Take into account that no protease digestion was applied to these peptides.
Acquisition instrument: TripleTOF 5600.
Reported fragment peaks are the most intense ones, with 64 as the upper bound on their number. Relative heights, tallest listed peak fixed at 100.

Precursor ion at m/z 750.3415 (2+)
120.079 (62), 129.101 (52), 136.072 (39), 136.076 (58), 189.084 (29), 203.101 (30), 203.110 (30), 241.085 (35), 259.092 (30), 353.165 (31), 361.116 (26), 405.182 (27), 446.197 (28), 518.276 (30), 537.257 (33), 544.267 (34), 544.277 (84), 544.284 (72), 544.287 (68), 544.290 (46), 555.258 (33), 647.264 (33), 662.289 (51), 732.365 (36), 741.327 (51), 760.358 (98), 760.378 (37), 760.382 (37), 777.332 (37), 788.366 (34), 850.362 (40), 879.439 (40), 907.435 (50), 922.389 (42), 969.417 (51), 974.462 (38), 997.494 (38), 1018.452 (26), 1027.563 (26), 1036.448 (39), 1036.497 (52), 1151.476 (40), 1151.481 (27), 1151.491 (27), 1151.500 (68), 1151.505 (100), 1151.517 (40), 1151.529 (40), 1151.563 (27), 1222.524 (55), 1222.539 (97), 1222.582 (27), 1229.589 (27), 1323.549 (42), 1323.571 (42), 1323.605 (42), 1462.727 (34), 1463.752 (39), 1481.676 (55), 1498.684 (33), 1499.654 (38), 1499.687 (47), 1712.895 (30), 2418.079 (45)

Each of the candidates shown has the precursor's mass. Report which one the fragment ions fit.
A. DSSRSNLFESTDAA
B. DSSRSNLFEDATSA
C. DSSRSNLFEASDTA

DSSRSNLFEDATSA, listed as B.

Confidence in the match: high, 99%
Fragment assignments: 446.20 [b4] | 647.26 [b6 +SN] | 760.36 [b7 +L] | 907.44 [b8 +F] | 1036.45 [b9 +E] | 1151.50 [b10 +D] | 1222.54 [b11 +A] | 1323.57 [b12 +T] | 662.29 [b12++] | 1018.45 [b9-H2O] | 732.37 [a7] | 879.44 [a8] | 741.33 [parent-H2O++] | 1499.65 [parent] | 120.08 [F immonium]